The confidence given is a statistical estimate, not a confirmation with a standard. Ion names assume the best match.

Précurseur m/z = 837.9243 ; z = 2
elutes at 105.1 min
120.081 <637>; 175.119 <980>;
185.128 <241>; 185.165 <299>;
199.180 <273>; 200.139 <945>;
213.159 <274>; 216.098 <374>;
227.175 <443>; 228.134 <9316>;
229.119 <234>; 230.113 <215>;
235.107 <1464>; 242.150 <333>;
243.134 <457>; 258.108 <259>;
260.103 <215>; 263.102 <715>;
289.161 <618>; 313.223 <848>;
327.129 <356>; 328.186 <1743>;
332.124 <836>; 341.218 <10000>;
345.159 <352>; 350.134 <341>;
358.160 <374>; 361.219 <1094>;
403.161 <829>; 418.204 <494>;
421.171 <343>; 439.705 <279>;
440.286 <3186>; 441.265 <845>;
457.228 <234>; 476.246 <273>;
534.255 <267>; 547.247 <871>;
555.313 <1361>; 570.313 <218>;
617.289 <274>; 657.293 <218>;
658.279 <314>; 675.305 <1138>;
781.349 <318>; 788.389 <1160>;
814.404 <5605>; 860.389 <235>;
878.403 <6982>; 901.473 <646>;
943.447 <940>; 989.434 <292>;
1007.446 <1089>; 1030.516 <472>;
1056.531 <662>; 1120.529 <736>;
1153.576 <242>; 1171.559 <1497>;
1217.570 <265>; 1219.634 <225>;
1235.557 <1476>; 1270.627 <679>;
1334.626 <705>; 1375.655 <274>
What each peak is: 175.12: y1 +R; 361.22: y3 +SV; 476.25: y4 +D; 781.35: y7 +GTM(ox); 878.40: y8 +P; 439.71: y8++; 1007.45: y9 +E; 1120.53: y10 +L; 1235.56: y11 +D; 1334.63: y12 +V; 228.13: b2 +(cam)-AV; 341.22: b3 +L; 440.29: b4 +V; 555.31: b5 +D; 814.40: y8-CH4SO; 860.39: y8-H2O; 943.45: y9-CH4SO; 989.43: y9-H2O; 1056.53: y10-CH4SO; 1171.56: y11-CH4SO; 1270.63: y12-CH4SO; 200.14: a2; 313.22: a3; 185.17: int(VL-CO); 213.16: int(VL); 229.12: int(DL); 243.13: int(LE); 328.19: int(LVD); 358.16: int(DLE); 403.16: int(PGTM(ox)); 457.23: int(VDLE)
Best hit: (cam)-AVLVDLEPGTM(ox)DSVR [0.70] or (cam)-AVLVDLEP(ox)GTMDSVR [0.05]
Precursor neutral mass: 1673.834 Da

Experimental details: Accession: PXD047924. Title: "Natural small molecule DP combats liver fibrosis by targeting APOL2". Origin (species): Homo sapiens. The digest was prepared with trypsin. Spectra were acquired by HCD fragmentation; the instrument was Q Exactive.